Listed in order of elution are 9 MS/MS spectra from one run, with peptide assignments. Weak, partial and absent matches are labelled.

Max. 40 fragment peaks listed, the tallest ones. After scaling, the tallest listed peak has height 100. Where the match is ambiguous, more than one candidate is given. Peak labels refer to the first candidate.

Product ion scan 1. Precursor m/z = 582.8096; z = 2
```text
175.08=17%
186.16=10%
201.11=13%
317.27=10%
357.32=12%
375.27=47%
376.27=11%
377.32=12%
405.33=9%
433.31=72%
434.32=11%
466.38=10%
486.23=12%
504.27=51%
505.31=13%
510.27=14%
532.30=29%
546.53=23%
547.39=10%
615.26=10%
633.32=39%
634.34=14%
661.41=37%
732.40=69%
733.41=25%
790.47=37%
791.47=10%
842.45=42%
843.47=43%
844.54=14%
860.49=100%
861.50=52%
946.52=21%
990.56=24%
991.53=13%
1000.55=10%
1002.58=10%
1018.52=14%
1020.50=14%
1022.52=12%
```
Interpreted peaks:
y1 175.08
y5++ 317.27
y3-H2O 357.32
y3 375.27
y3 M+1 376.27
a1 405.33
b1 433.31
b1 M+1 434.32
y4-H2O 486.23
y4 504.27
y4 M+1 505.31
b2 532.30
y5-H2O 615.26
y5 633.32
y5 M+1 634.34
b3 661.41
y6 732.40
y6 M+1 733.41
b4 790.47
b4 M+1 791.47
b5-H2O 843.47
b5-H2O M+1 844.54
b6 990.56
b6 M+1 991.53
Peptide call: [+304.2054]-QVEEAER (fairly confident)
Explained intensity: 63% | Observed mass: 1163.605 Da

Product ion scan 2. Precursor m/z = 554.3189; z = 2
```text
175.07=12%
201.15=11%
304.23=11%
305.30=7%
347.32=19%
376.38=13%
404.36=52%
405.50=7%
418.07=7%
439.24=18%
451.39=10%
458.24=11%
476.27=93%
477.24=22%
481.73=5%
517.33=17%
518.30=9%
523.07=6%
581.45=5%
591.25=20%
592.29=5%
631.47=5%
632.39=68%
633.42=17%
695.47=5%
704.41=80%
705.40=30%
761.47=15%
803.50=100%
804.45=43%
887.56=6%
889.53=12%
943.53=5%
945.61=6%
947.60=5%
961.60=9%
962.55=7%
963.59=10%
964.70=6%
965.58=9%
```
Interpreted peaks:
y1 175.07
y3 347.32
a1 376.38
b1 404.36
b1 M+1 405.50
y4-H2O 458.24
y4 476.27
y4 M+1 477.24
b2 517.33
y5 591.25
y5 M+1 592.29
b3 632.39
b3 M+1 633.42
y6 704.41
y6 M+1 705.40
b4 761.47
Peptide call: [+304.2054]-VLDETAR (fairly confident)
Explained intensity: 60% | Observed mass: 1106.623 Da

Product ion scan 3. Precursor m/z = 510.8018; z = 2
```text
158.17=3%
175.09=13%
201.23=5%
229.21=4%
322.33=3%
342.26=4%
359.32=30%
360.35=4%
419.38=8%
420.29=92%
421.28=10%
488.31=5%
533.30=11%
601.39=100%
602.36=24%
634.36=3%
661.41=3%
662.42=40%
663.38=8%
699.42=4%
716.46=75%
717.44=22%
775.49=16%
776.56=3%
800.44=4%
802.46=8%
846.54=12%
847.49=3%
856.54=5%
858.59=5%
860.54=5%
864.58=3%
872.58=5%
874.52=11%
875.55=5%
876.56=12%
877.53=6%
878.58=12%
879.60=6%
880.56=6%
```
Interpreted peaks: none
Peptide call: no reliable match
Observed mass: 1019.589 Da

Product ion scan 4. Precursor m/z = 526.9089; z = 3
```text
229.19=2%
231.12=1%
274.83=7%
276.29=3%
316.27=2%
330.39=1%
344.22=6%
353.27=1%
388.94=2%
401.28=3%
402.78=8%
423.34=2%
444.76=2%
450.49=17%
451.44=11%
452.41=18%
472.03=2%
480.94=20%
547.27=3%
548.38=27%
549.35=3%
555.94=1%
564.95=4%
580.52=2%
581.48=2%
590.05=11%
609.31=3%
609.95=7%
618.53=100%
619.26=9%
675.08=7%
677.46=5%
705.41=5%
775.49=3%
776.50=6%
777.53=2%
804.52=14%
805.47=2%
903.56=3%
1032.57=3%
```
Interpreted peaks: none
Peptide call: no reliable match
Observed mass: 1577.705 Da

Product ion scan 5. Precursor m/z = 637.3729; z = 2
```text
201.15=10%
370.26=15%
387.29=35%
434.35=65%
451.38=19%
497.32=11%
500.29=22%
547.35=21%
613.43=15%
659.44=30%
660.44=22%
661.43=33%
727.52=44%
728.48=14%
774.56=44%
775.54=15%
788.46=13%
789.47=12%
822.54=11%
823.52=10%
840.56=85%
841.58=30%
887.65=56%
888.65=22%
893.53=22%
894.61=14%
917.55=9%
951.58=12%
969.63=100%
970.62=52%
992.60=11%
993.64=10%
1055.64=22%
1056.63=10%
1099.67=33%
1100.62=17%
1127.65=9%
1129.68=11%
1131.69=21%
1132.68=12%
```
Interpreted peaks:
y3-NH3 370.26
y3 387.29
b1 434.35
y4 500.29
b2 547.35
y5 613.43
b3 661.43
y6 727.52
y6 M+1 728.48
b4 774.56
b4 M+1 775.54
y7-H2O 822.54
y7 840.56
y7 M+1 841.58
b5 887.65
b5 M+1 888.65
b7 1099.67
b7 M+1 1100.62
Peptide call: [+304.2054]-EINLLPDR (fairly confident)
Explained intensity: 57% | Observed mass: 1272.731 Da

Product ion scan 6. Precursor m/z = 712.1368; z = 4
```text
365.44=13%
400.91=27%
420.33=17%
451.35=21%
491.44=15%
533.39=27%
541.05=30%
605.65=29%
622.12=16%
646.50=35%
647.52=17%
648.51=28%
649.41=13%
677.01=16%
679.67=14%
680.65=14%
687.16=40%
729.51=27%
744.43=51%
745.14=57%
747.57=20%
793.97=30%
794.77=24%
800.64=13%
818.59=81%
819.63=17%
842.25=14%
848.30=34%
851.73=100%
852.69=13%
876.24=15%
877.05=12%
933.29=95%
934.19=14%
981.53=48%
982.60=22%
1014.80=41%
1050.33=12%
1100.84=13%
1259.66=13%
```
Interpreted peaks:
y5 648.51
y5 M+1 649.41
y6-H2O 729.51
b8++ 744.43
y6 747.57
b10++ 851.73
y15++ 933.29
b13++ 1050.33
Peptide call: [+304.2054]-K[+304.2054]GDALC[+57.0215]FSDVM[+15.9949]HLVFIIQQ (tentative)
Observed mass: 2844.518 Da

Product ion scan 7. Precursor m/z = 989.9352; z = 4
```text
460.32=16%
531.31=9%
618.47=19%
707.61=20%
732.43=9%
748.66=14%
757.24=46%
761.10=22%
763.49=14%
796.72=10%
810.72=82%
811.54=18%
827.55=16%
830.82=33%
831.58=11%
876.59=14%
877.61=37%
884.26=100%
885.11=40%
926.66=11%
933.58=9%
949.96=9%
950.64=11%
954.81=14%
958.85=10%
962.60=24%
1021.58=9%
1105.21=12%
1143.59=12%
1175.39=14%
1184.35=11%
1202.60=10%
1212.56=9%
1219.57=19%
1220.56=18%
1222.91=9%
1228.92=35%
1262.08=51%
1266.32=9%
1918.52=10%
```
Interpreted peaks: none
Peptide call: no peptide assigned
Observed mass: 3955.712 Da

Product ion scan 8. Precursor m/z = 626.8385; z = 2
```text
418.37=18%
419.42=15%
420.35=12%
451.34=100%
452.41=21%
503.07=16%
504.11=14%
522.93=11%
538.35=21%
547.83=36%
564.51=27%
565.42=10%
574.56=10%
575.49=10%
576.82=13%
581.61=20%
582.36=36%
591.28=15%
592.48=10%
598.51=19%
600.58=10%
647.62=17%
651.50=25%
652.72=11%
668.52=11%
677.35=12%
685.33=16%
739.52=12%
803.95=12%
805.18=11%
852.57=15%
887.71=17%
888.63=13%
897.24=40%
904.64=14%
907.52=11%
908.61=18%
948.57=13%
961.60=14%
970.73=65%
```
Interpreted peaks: none
Peptide call: unassigned
Observed mass: 1251.662 Da

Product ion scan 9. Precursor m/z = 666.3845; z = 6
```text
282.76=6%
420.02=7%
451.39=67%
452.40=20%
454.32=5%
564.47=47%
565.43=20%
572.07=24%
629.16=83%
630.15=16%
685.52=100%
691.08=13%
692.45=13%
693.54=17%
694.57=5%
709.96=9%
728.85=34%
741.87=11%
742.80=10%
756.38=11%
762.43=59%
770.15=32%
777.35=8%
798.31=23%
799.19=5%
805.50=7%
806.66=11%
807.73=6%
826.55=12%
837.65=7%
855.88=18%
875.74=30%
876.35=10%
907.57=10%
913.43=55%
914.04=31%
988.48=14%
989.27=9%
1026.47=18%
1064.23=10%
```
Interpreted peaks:
y2++ 282.76
y1 451.39
y1 M+1 452.40
y2 564.47
y2 M+1 565.43
y8++ 629.16
y9++ 685.52
y3 692.45
b13+++ 728.85
b4 777.35
y4 805.50
b16+++ 837.65
y12++ 855.88
b17+++ 875.74
b18+++ 913.43
b20+++ 988.48
Peptide call: [+304.2054]-DLDELSRYPEDK[+304.2054]ITPENLPQILLQLK[+304.2054] (confident)
Explained intensity: 59% | Observed mass: 3992.263 Da

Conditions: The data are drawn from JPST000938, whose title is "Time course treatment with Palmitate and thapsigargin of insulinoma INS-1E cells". The specimen is from Rattus rattus. Experimental condition: material: INS-1E insulinoma cells; strain: INS-1E. The enzyme used for digestion was trypsin. Acquisition: CID on LTQ Orbitrap Velos. The fragment scans are low resolution (about ±0.5 m/z).